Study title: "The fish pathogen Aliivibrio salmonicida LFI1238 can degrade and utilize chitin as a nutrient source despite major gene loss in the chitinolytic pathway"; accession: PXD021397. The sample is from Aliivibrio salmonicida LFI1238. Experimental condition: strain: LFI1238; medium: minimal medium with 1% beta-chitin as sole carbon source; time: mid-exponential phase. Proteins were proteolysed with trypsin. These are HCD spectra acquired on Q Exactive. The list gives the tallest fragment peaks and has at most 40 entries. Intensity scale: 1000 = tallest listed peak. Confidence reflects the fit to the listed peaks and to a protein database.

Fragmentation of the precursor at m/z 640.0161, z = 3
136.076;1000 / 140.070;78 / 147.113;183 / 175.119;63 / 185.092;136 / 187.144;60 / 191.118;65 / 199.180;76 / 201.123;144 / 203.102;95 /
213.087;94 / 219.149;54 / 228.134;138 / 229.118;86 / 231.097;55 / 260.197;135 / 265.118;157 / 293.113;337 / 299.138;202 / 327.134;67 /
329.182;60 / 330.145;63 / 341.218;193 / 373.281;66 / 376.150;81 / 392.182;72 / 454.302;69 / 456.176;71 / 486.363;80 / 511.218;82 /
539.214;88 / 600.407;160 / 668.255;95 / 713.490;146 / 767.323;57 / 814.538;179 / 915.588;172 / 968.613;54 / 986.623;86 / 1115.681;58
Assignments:
136.076 → imm Y
147.113 → y1
187.144 → y3²⁺
201.123 → int EV-CO
203.102 → a2
213.087 → b2-H2O
228.134 → int LN
229.118 → int EV
231.097 → b2
260.197 → y2
265.118 → int TY
293.113 → int YE
299.138 → int YY-CO
327.134 → int YY
329.182 → int TLN
341.218 → int LNL
373.281 → y3
376.150 → b3-H2O
392.182 → int YEV
454.302 → int LNLL
456.176 → int YYE
486.363 → y4
539.214 → b4-H2O
600.407 → y5
668.255 → b5-H2O
713.490 → y6
767.323 → b6-H2O
814.538 → y7
915.588 → y8
968.613 → y9-H2O
986.623 → y9
1115.681 → y10-H2O
Call: ETYYEVFATTLNLLIK (very likely)
Explained intensity: 88%
Bonds covered: 10 of 15
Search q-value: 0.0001
Species: Aliivibrio salmonicida
Measured neutral mass: 1917.026 Da
Residues the ladder does not order: E1-T2, Y3-F7